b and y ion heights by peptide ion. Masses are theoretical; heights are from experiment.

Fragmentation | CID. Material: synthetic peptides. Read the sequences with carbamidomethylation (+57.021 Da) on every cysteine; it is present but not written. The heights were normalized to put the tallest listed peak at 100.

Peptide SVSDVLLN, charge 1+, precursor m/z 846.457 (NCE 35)
359.229	6	y3
389.167	3	b4
458.297	2	y4
488.235	13	b5
573.324	8	y5
601.319	44	b6
660.356	11	y6
714.403	100	b7

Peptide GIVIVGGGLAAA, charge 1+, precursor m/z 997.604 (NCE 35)
482.334	1	b5
516.278	4	y7
596.377	3	b7
615.346	3	y8
653.398	8	b8
728.430	3	y9
766.482	26	b9
837.519	64	b10
908.556	100	b11

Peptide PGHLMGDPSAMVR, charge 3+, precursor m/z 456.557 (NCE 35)
175.119	4	y1
203.118	2	y3++
268.636	6	b5++
274.187	6	y2
282.152	4	y5++
292.140	4	b3
297.147	2	b6++
330.679	87	y6++
354.660	100	b7++
388.192	6	y7++
403.187	9	b8++
405.224	34	b4
416.703	3	y8++
446.703	33	b9++
476.265	27	y4
482.221	21	b10++
536.265	8	b5
538.765	3	y10++
547.742	4	b11++
563.297	24	y5
593.286	5	b6
597.276	2	b12++
607.294	3	y11++
635.805	5	y12++
660.350	42	y6
708.313	48	b7
775.377	1	y7
832.398	5	y8
963.439	2	y9

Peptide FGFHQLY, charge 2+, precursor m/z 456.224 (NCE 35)
182.081	54	y1
205.097	4	b2
295.165	9	y2
352.166	69	b3
365.687	13	b6++
423.224	5	y3
489.224	8	b4
560.283	3	y4
617.283	11	b5
707.351	10	y5
730.367	100	b6
764.373	11	y6

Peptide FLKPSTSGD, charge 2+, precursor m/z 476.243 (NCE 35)
191.066	6	y2
261.160	35	b2
278.098	3	y3
379.146	3	y4
389.255	18	b3
402.709	2	y8++
409.724	15	b8++
563.231	59	y6
573.340	2	b5
674.387	8	b6
691.326	100	y7
761.419	11	b7
804.410	5	y8
818.441	9	b8

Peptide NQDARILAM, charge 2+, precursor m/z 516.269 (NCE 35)
150.058	7	y1
221.095	30	y2
243.109	15	b2
334.180	5	y3
349.683	4	b6++
358.136	5	b3
406.225	17	b7++
429.173	4	b4
441.743	100	b8++
447.264	6	y4
459.247	9	y8++
585.274	9	b5
603.365	6	y5
674.402	9	y6
698.358	14	b6
789.429	50	y7
811.442	61	b7
882.479	29	b8

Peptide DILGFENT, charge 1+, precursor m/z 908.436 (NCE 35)
342.202	2	b3
363.151	2	y3
399.224	6	b4
510.219	9	y4
546.292	37	b5
567.241	18	y5
675.335	76	b6
680.325	100	y6
789.378	64	b7
793.409	2	y7

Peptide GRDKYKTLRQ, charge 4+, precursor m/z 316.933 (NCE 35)
147.076	4	y1
208.634	2	y3++
214.130	1	b2
250.142	21	b6+++
259.158	3	y4++
270.161	4	y6+++
283.824	3	b7+++
303.178	15	y2
310.661	1	b5++
329.157	10	b3
373.552	38	b9+++
374.709	100	b6++
403.235	1	y9+++
404.737	13	y6++
416.262	22	y3
457.252	3	b4
517.309	4	y4

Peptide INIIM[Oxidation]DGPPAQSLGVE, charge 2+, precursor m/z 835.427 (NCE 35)
304.150	11	y3
341.218	36	b3
417.234	7	y4
454.302	37	b4
504.266	29	y5
601.338	52	b5
632.325	36	y6
703.362	39	y7
716.365	54	b6
773.386	82	b7
800.415	11	y8
870.439	5	b8
897.468	89	y9
954.489	39	y10
967.492	9	b9
1038.529	50	b10
1069.516	75	y11
1166.587	64	b11
1216.551	100	y12
1253.620	18	b12
1329.635	25	y13
1366.703	50	b13
1423.725	20	b14

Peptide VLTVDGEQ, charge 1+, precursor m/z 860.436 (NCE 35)
314.207	5	b3
333.140	5	y3
413.276	8	b4
448.167	47	y4
528.303	55	b5
547.236	42	y5
585.324	11	b6
648.284	100	y6
714.367	89	b7
761.368	8	y7

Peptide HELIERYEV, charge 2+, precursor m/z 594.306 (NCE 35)
267.109	40	b2
380.193	10	b3
389.714	6	b6++
410.192	1	y3
471.246	10	b7++
493.277	12	b4
535.767	79	b8++
566.293	12	y4
622.320	5	b5
695.336	26	y5
778.421	5	b6
808.420	37	y6
921.504	100	y7
941.484	2	b7
1050.547	35	y8
1070.526	3	b8

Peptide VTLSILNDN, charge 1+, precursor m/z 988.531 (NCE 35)
362.131	6	y3
401.239	5	b4
475.215	42	y4
514.324	32	b5
588.299	28	y5
627.408	47	b6
675.331	28	y6
741.451	40	b7
788.415	3	y7
856.477	100	b8
889.463	6	y8